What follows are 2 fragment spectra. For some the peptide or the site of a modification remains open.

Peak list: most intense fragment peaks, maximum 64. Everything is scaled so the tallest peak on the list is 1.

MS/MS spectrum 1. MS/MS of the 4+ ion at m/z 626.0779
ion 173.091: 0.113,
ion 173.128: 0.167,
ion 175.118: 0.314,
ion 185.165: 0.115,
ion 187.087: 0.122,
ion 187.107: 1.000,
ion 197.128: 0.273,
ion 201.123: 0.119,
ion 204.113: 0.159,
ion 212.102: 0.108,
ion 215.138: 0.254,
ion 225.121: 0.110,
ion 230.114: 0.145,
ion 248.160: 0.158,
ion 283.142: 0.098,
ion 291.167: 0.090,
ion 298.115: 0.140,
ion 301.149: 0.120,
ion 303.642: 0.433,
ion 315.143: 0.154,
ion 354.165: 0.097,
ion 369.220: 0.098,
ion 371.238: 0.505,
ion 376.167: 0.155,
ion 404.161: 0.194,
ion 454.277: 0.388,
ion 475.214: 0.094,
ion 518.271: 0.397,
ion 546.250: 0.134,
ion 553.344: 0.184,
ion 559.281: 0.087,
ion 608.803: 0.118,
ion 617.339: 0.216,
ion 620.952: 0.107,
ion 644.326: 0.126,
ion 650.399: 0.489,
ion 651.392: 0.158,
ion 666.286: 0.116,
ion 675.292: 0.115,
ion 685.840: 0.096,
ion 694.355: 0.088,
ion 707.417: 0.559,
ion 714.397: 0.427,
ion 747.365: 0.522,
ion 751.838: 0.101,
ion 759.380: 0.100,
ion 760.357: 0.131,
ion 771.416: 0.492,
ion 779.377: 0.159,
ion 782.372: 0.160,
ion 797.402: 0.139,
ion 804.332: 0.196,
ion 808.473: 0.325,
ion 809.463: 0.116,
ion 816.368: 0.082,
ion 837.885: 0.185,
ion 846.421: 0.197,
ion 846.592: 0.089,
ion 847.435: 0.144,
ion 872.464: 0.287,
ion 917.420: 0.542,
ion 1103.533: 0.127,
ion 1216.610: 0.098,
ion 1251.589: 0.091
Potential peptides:
* KGDSSAEELK[Carboxymethyl]LATQLTGPVM[Oxidation]PVR (75%)
Peak identities: 175.118 [y1], 283.142 [b3-H2O], 301.149 [b3], 371.238 [y3], 454.277 [y4-CH4SO], 475.214 [b5], 518.271 [y4], 546.250 [b6], 553.344 [y5-CH4SO], 608.803 [b11 2+], 617.339 [y5], 644.326 [b12 2+], 650.399 [y6-CH4SO], 675.292 [b7], 685.840 [b13-H2O 2+], 707.417 [y7-CH4SO], 714.397 [y6], 771.416 [y7], 804.332 [b8], 872.464 [y8], 917.420 [b9], 1103.533 [b10], 1216.610 [b11]

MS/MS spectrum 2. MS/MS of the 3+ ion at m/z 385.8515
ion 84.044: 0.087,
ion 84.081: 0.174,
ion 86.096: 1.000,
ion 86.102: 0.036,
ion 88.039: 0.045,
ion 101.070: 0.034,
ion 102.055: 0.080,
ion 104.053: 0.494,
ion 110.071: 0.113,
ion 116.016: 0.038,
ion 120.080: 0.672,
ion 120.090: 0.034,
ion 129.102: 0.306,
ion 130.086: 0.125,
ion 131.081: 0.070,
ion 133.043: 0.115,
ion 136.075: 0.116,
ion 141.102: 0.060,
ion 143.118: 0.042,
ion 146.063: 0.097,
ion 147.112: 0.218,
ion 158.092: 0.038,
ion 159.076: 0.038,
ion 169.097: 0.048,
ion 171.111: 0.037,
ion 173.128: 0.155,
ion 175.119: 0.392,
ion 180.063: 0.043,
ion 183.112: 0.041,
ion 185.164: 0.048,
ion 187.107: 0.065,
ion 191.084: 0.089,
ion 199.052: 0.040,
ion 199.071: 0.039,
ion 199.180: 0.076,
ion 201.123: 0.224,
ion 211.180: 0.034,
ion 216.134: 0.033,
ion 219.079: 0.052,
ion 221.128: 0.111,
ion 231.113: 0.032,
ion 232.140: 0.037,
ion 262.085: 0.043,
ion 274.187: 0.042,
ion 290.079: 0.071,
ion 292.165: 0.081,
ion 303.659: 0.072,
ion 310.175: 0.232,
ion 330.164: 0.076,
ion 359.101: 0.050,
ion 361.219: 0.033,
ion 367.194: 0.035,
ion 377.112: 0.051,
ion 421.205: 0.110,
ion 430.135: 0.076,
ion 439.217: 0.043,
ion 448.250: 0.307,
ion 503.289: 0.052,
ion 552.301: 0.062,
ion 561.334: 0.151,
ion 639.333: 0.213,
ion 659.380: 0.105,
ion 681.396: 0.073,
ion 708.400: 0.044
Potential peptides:
* C[Carbamidomethyl]ESAFLSK[Carboxymethyl]R (75%)
Peak identities: 84.044 [immonium E-H2O], 86.096 [immonium L/I], 102.055 [immonium E], 120.080 [immonium F], 133.043 [a1], 158.092 [y1-NH3], 175.119 [y1], 262.085 [a2], 290.079 [b2], 359.101 [b3-H2O], 361.219 [y2], 377.112 [b3], 430.135 [b4-H2O], 448.250 [y3], 561.334 [y4], 708.400 [y5]

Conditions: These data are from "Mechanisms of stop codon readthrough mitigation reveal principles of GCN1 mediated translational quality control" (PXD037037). Species listed for the study: Caenorhabditis elegans and Homo sapiens. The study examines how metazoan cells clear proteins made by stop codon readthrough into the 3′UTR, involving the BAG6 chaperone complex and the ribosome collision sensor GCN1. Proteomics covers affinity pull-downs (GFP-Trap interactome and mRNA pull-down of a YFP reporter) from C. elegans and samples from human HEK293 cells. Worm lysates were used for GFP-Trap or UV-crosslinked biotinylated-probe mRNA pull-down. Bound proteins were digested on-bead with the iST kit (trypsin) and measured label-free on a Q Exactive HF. For digestion, trypsin was used. The mass spectrometer used was Q Exactive HF, with HCD as the fragmentation method.